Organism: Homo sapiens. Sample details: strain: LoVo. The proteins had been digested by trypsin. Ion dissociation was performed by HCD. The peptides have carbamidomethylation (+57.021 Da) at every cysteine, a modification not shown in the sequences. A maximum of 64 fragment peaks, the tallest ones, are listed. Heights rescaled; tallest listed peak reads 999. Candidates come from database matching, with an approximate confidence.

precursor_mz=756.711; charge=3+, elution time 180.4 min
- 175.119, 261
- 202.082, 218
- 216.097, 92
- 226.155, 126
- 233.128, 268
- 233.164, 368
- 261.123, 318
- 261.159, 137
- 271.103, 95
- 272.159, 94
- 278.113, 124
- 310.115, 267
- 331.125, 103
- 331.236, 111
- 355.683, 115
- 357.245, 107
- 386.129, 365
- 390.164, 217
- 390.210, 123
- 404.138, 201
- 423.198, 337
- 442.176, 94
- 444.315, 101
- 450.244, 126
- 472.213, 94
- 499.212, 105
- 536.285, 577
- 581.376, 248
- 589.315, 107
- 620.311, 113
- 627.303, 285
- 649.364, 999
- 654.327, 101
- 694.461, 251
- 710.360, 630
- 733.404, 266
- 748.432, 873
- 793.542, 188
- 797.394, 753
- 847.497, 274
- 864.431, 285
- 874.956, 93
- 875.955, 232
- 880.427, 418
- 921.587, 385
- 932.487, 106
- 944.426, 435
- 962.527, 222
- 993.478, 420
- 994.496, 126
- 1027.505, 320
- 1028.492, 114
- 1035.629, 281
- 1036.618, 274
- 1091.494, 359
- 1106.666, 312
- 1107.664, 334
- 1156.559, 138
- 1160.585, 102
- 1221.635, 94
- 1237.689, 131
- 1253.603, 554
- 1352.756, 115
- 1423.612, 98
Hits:
1) HGDIILVVDNTFM[+15.9949]SPYFQR: 0.99
Modifications: oxidation on M13
Elemental formula: C103H154N26O30S
Monoisotopic mass: 2267.1045 Da
Bond coverage: 13 of 18
Protein: Cystathionine gamma-lyase (CTH, P32929)
Protein positions: 179-197
Organism: Homo sapiens
Stretches of unproven order: H1-D3, N10-T11, P15-Y16, F17-Q18
Peaks accounted for:
y1 175.119
int(NT) 216.097
int(PY-28) 233.128
int(PY) 261.123
b3 310.115
int(DNT) 331.125
y5^2 355.683
b4 423.198
y3 450.244
b5 536.285
b11^2 589.315
b6 649.364
b12-17^2 654.327
y5 710.360
b7 748.432
y6 797.394
b8 847.497
y7-64 880.427
y7 944.426
b9 962.527
y8 1091.494
b11-17 1160.585
Another precursor seems to contribute: DSNSLAYYNMANGAVIHLALK (3+), giving y3 331.236, b4 404.138, y4 444.315, y5 581.376, y6 694.461, y9 921.587, y10 1035.629, y11 1106.666